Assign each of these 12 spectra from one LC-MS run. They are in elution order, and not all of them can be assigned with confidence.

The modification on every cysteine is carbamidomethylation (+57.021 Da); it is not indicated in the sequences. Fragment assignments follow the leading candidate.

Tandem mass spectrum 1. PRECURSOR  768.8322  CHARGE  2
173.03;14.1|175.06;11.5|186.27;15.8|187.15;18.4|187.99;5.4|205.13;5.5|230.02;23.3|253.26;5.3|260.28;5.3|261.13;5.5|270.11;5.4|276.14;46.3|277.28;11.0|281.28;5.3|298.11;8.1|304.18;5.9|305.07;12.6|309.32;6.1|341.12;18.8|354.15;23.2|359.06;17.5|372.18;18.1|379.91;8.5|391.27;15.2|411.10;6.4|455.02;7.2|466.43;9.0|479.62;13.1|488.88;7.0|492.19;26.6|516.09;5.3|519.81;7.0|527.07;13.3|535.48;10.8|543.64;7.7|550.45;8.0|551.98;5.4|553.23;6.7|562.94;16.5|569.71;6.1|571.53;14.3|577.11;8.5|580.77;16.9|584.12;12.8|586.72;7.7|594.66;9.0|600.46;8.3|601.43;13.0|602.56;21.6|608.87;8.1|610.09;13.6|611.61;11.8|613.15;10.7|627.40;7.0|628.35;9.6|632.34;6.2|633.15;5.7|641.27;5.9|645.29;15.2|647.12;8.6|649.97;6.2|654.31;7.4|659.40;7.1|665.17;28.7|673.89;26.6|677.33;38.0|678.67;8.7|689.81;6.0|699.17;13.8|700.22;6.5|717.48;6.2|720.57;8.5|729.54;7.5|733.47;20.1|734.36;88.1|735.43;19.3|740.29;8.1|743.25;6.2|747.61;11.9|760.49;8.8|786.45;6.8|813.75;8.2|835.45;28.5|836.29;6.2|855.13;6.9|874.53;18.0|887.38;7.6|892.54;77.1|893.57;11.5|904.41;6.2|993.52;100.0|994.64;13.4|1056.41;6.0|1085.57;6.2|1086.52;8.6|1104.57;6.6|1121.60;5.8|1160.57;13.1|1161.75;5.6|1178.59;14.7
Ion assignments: -
Best match: unassigned

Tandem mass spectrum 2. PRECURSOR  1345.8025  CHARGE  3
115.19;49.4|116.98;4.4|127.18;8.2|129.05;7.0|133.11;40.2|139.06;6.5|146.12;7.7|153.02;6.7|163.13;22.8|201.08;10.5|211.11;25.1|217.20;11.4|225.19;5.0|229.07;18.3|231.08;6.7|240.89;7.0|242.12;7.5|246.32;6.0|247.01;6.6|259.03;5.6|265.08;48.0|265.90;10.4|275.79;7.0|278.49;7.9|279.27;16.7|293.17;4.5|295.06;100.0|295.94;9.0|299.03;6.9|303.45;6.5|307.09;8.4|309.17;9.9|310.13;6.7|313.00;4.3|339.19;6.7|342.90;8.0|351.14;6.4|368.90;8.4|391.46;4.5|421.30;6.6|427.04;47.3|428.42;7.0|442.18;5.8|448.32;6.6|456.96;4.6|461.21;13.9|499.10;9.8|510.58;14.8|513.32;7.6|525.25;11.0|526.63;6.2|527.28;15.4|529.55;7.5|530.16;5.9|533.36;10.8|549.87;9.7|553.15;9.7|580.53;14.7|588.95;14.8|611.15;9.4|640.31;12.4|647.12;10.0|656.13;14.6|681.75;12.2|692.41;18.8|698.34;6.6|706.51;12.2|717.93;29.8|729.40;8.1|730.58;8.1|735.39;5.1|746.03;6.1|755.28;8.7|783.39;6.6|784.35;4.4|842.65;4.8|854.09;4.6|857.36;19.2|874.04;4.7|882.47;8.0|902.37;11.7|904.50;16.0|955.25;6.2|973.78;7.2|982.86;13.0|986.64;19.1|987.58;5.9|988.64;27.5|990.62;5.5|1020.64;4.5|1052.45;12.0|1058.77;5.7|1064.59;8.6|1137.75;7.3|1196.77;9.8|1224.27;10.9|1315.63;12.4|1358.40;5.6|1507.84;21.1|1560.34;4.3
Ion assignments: -
Best match: no peptide assigned

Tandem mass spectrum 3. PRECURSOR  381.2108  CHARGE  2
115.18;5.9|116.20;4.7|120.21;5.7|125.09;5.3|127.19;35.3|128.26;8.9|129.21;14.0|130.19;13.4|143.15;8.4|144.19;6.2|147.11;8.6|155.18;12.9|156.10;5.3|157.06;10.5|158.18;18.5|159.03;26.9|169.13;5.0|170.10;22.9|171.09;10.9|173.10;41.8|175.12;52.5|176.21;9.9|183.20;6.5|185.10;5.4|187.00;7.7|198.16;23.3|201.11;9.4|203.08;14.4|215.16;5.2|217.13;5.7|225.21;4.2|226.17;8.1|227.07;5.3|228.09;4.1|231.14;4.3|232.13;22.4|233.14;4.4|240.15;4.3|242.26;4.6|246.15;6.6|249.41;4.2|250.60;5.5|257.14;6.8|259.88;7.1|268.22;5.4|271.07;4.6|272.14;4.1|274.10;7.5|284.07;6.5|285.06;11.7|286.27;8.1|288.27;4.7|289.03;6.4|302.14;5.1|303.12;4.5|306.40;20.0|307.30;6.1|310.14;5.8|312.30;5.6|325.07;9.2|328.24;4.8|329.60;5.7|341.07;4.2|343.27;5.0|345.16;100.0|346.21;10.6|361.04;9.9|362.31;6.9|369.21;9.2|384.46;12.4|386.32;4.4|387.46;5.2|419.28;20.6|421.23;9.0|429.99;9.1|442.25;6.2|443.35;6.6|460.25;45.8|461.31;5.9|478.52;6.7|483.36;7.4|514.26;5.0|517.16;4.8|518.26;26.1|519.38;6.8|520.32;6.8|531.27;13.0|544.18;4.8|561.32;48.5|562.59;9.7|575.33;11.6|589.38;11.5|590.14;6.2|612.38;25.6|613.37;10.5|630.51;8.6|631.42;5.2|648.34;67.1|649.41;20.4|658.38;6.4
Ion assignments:
- 175.12: y1 +R
- 288.27: y2 +L
- 345.16: y3 +G
- 460.25: y4 +D
- 561.32: y5 +T
- 648.34: y6 +S
- 201.11: b2 +LS
- 302.14: b3 +T
- 157.06: y1-H2O
- 328.24: y3-NH3
- 442.25: y4-H2O
- 183.20: b2-H2O
- 284.07: b3-H2O
- 173.10: a2
- 461.31: y4 M+1
- 649.41: y6 M+1
Best match: LSTDGLR, fairly confident
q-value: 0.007

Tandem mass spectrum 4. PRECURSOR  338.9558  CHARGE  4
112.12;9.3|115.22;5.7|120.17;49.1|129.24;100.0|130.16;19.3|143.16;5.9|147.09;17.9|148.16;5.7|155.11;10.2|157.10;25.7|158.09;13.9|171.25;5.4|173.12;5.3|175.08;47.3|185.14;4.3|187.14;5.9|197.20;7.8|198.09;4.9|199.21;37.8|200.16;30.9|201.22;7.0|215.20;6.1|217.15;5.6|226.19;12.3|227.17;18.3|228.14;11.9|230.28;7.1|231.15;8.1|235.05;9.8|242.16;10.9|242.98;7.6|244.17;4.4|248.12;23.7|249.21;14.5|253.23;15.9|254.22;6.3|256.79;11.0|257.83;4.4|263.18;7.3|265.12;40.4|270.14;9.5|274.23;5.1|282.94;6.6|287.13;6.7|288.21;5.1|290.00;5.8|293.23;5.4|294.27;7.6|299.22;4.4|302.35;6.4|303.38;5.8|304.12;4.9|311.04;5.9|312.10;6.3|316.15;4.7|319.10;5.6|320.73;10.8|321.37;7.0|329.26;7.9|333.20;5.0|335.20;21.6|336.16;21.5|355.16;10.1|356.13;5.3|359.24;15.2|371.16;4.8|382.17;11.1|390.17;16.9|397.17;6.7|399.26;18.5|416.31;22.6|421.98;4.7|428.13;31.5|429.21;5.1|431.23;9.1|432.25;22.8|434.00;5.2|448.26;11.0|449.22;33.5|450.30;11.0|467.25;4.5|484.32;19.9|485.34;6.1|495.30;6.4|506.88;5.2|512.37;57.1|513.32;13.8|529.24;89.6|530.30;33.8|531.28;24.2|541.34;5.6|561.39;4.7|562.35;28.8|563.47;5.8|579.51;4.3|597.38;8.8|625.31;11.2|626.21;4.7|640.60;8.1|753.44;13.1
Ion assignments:
- 175.08: y1 +R
- 304.12: y2 +E
- 432.25: y3 +Q
- 529.24: y4 +P
- 265.12: y4 2+
- 428.13: y10 3+
- 185.14: b2 +AL
- 157.10: a2 or y1-H2O
- 530.30: y4 M+1
Best match: ALRIELKPQER, confident
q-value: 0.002

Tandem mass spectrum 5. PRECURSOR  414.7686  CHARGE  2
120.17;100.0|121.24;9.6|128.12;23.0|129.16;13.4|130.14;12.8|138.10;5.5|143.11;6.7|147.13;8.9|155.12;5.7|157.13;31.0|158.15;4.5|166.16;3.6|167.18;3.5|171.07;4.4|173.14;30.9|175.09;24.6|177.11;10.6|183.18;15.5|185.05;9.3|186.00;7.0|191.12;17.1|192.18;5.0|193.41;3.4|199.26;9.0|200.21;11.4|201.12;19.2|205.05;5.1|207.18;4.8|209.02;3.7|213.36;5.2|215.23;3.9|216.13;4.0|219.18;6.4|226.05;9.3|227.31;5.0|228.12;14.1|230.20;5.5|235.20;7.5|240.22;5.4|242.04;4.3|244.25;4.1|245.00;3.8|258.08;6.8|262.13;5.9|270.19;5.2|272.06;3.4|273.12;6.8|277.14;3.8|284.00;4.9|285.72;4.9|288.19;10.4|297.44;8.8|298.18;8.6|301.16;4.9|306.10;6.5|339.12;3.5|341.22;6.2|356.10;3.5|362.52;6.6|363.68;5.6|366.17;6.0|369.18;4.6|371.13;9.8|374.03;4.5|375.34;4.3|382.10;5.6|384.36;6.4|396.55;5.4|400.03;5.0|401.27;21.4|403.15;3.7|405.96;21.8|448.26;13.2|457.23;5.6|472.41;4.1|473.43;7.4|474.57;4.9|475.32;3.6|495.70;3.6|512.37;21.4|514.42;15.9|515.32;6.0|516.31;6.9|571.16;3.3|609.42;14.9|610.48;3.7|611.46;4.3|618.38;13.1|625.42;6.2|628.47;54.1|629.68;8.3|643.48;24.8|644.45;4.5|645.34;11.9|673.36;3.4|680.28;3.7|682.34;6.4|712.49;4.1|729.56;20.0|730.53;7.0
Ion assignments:
- 175.09: y1 +R
- 288.19: y2 +L
- 401.27: y3 +L
- 514.42: y4 +L
- 628.47: y5 +N
- 729.56: y6 +T
- 201.12: b2 +VT
- 157.13: y1-H2O
- 270.19: y2-H2O
- 183.18: b2-H2O
- 298.18: b3-NH3
- 173.14: a2
- 405.96: precursor-H2O 2+
- 515.32: y4 M+1
- 730.53: y6 M+1
Best match: VTNLLLR, fairly confident
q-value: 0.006

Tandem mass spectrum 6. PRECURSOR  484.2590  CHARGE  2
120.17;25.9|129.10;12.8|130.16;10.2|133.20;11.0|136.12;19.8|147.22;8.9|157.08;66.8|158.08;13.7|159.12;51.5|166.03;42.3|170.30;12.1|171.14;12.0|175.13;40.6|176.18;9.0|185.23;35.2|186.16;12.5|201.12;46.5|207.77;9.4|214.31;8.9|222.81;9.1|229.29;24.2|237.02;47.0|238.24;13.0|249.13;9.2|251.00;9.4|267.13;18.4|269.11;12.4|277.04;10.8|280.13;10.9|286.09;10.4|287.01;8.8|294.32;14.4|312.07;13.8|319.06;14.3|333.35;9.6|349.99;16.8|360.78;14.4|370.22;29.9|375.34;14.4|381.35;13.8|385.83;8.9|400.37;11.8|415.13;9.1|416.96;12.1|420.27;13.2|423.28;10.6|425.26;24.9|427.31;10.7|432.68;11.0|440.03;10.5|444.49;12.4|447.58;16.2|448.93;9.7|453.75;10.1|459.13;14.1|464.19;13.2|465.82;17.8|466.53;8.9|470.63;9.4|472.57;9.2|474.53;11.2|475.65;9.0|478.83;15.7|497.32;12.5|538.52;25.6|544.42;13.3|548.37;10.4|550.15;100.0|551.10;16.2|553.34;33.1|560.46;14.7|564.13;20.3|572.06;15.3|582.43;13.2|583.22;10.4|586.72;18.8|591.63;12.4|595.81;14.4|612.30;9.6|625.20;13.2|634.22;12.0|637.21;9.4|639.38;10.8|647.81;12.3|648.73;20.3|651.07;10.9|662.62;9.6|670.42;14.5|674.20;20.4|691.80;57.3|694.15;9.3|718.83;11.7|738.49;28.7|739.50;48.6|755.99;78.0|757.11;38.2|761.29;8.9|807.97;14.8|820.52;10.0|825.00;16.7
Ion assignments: -
Best match: no reliable match

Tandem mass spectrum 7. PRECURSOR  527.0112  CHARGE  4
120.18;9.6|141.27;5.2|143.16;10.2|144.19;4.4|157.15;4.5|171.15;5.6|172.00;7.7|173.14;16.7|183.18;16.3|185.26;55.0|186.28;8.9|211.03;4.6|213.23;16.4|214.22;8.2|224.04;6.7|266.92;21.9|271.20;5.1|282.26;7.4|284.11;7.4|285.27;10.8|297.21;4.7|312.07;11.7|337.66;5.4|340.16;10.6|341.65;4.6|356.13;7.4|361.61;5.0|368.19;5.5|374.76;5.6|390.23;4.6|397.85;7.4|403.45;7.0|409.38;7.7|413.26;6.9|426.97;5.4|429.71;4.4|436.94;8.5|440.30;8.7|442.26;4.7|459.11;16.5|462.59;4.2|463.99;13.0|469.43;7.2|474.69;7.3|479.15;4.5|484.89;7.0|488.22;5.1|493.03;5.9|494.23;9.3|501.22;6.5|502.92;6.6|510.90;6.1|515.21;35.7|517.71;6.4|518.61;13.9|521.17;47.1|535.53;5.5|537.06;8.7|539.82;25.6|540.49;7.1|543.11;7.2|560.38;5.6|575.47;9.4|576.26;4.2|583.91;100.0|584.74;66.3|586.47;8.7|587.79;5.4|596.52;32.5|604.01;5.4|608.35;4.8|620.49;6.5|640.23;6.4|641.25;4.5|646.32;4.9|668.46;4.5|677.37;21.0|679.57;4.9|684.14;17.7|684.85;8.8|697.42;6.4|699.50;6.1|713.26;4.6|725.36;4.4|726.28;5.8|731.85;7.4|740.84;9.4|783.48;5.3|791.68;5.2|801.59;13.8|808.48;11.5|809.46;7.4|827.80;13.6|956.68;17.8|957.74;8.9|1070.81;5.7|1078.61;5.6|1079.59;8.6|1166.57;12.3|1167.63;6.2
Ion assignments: -
Best match: unassigned

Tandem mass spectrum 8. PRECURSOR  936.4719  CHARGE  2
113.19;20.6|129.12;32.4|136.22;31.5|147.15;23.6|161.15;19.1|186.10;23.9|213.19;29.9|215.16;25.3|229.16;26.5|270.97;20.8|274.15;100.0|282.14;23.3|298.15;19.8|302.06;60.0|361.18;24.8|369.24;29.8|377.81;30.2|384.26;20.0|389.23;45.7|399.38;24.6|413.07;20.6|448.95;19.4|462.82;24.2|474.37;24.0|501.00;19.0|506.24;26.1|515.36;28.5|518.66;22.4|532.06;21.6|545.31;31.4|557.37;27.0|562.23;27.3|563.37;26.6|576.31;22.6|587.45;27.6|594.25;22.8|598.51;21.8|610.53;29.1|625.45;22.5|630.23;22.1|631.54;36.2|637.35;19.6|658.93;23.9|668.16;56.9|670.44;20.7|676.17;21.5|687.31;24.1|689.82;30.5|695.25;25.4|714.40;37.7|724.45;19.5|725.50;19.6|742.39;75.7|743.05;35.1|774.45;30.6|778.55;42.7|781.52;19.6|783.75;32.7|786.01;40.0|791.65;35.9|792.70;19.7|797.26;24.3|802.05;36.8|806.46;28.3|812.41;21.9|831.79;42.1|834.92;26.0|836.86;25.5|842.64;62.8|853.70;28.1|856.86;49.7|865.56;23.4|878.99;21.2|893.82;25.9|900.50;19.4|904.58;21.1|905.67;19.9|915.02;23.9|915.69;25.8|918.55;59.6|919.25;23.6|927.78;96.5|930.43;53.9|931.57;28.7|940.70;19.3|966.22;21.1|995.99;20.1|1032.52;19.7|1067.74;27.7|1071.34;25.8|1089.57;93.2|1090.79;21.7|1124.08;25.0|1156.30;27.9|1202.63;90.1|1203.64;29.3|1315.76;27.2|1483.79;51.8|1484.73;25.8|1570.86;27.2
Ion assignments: -
Best match: unassigned

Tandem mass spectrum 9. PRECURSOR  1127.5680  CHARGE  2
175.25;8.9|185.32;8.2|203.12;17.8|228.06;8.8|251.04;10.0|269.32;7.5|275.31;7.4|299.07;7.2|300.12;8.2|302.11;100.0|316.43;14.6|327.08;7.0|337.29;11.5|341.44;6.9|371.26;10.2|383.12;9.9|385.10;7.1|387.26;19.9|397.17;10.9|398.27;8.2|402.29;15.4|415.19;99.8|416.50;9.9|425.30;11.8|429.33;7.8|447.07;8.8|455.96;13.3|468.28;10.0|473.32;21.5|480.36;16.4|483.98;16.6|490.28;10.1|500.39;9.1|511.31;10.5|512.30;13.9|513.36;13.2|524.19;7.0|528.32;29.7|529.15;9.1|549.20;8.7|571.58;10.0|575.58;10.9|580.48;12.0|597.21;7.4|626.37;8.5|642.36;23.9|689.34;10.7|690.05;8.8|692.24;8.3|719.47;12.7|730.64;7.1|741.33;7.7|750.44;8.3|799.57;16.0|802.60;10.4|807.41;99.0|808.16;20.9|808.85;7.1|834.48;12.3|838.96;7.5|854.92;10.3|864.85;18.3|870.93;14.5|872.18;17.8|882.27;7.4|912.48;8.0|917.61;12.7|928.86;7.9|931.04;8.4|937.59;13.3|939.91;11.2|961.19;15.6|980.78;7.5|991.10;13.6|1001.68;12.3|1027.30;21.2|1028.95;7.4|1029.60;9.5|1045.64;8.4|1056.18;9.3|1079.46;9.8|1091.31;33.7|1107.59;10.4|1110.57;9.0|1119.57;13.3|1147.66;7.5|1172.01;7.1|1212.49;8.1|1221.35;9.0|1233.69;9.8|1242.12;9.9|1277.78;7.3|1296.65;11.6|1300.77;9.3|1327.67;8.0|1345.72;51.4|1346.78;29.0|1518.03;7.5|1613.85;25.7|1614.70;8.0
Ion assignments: -
Best match: no confident match

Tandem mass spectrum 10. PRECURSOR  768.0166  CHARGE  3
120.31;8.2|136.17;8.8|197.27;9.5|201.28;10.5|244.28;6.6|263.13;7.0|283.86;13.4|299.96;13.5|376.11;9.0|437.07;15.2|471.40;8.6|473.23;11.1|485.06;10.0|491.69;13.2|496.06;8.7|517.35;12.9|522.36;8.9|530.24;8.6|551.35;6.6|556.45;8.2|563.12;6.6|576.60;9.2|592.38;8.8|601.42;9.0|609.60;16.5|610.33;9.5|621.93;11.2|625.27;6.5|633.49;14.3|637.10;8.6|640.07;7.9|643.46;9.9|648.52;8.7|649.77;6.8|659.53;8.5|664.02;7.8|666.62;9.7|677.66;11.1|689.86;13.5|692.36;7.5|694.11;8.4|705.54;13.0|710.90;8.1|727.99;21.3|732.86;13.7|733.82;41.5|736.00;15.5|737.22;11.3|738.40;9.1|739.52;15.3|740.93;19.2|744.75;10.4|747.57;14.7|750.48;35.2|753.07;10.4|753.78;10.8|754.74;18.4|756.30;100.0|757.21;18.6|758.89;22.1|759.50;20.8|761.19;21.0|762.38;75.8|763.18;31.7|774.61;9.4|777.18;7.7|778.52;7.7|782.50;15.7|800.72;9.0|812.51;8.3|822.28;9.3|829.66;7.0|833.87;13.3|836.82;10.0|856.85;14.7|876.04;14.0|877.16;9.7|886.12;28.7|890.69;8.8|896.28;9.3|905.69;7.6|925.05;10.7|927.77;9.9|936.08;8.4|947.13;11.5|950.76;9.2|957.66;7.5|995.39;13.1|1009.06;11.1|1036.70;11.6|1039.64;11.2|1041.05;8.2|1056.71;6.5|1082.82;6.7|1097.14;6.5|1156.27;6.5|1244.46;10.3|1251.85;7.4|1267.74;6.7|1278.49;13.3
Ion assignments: -
Best match: not identified

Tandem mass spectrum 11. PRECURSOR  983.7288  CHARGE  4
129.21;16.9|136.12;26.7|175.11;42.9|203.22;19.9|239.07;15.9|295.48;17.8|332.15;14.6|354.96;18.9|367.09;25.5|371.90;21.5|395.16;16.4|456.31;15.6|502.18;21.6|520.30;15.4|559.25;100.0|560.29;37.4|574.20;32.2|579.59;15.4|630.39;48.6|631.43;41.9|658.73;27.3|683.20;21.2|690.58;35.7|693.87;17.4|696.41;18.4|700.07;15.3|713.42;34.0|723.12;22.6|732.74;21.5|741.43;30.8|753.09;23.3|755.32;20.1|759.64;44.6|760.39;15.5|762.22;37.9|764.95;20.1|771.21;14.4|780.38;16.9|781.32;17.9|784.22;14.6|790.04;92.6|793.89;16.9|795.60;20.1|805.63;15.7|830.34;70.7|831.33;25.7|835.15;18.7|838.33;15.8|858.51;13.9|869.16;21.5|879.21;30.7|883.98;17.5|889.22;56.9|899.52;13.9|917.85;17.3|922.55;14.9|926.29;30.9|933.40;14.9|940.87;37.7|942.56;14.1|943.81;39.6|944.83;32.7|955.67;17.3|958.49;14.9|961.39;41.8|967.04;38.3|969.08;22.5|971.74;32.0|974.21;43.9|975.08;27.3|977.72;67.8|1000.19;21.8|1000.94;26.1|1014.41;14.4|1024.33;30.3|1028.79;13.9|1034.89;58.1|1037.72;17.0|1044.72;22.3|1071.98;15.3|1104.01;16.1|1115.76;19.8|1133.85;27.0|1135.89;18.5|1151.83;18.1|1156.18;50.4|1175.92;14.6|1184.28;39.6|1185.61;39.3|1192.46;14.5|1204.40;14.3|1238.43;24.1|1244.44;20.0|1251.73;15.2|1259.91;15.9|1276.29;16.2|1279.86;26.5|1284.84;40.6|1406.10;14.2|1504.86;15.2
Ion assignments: -
Best match: no reliable match

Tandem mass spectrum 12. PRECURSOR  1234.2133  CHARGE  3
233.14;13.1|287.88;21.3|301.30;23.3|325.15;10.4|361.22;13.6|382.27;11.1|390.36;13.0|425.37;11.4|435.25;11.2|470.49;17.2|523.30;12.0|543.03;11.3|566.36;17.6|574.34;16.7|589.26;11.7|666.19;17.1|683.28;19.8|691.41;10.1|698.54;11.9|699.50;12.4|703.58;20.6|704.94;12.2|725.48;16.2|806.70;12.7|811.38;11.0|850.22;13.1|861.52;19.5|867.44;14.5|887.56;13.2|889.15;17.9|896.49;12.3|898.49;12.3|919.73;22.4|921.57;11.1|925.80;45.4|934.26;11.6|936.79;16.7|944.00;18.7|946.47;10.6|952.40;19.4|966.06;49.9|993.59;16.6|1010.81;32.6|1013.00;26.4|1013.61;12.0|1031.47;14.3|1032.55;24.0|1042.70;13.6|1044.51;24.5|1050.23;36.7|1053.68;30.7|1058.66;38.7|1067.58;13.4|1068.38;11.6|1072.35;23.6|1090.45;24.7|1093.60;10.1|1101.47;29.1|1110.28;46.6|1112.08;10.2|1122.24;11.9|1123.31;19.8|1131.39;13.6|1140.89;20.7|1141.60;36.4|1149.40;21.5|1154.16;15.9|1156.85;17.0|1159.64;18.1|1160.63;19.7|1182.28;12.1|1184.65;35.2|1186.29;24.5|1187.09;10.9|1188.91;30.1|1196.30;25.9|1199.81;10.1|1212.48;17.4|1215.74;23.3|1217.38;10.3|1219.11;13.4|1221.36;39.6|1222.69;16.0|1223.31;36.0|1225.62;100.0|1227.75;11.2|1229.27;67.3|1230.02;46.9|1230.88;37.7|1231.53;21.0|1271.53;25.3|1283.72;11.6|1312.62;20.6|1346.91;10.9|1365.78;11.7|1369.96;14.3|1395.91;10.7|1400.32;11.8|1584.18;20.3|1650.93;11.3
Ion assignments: -
Best match: no peptide assigned

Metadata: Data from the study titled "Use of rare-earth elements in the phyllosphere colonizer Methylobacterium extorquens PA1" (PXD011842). The material is from Methylorubrum extorquens PA1. The sample: strain: PA1; material: bacterial cells; setting: in planta (Arabidopsis thaliana phyllosphere). The proteins were cleaved with trypsin. Fragmentation by HCD; spectra measured on Orbitrap Fusion. Fragment masses are of low resolution, good to about 0.5 m/z.